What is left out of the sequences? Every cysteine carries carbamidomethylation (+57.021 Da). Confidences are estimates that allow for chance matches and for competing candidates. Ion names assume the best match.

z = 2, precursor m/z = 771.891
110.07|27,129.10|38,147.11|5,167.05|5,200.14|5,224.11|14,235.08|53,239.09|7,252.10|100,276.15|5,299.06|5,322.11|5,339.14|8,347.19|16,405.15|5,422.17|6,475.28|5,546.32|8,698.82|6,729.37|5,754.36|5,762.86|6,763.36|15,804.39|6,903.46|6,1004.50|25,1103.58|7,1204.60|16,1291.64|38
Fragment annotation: 147.11 y1 +K, 276.15 y2 +E, 347.19 y3 +A, 475.28 y4 +K, 546.32 y5 +A, 804.39 y7 +EE, 903.46 y8 +V, 1004.50 y9 +T, 1103.58 y10 +V, 1291.64 y12 +ST, 252.10 b2 +NH, 339.14 b3 +S, 698.82 b13^2, 129.10 y1-18, 235.08 b2-17, 322.11 b3-17, 422.17 b4-18, 224.11 a2, 762.86 precursor-18^2, 763.36 precursor-17^2, 200.14 internal AK, 110.07 Imm-H
Match: NHSTVTVEEAKAEK [0.99]
Modified residues: none
Elemental formula: C64H107N19O25
Calculated mass: 1541.7686 Da
Matched intensity: 89%
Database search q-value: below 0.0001
Protein match: Tripartite motif-containing protein 29 (TRIM29, Q14134)
Residues the ladder does not order: N1-H2

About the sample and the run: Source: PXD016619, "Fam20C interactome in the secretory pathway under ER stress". The sample was sourced from Homo sapiens. The study asks how the secretory pathway kinase Fam20C acts during ER stress. HepG2 cells expressing FLAG-tagged Fam20C were treated with DMSO or thapsigargin, and Fam20C-interacting proteins were immunoprecipitated and identified by LC-MS/MS. PDI immunoprecipitates were also analysed to map phosphorylation sites. Digest: trypsin. Acquired on Q Exactive with HCD.